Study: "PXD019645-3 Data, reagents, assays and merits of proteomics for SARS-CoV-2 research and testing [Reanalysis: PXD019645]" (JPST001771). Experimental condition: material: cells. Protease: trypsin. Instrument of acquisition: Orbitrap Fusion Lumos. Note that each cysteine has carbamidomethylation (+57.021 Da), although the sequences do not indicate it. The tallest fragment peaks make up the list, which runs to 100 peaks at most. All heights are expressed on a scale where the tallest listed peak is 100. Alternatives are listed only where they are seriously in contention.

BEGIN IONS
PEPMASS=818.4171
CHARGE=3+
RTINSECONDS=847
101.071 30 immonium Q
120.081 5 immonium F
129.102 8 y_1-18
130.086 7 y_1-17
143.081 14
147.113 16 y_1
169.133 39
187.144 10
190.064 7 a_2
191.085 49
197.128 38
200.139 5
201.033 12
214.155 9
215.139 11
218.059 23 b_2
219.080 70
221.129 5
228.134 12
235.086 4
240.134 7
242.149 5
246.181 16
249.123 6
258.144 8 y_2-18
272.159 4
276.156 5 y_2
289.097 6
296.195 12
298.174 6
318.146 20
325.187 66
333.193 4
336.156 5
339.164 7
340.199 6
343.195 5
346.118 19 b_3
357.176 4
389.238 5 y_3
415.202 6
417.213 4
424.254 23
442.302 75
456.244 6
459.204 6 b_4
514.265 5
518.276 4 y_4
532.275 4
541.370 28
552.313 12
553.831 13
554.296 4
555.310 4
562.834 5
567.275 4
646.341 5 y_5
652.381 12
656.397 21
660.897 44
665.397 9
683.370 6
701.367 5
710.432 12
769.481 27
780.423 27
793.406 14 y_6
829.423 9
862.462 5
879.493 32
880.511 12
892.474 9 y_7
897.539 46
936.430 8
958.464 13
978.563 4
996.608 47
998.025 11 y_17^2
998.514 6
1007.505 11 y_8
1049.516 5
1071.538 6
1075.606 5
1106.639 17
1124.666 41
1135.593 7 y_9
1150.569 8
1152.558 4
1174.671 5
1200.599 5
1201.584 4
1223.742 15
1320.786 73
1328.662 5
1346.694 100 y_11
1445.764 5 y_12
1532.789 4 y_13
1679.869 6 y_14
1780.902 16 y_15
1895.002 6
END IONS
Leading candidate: GCQLTITFSVPNKDVFQELEK
P(correct): 0.99
Mods: only the fixed ones
Molecular formula: C109H173N27O35S
Calculated mass: 2452.2308 Da
Mass error: -0.5 ppm
Intensity explained: 22%
Cleavages seen: 17 of 20
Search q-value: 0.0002
Observed mass: 2452.229 Da
Residues the ladder does not order: G1-C2, T5-I6, P11-N12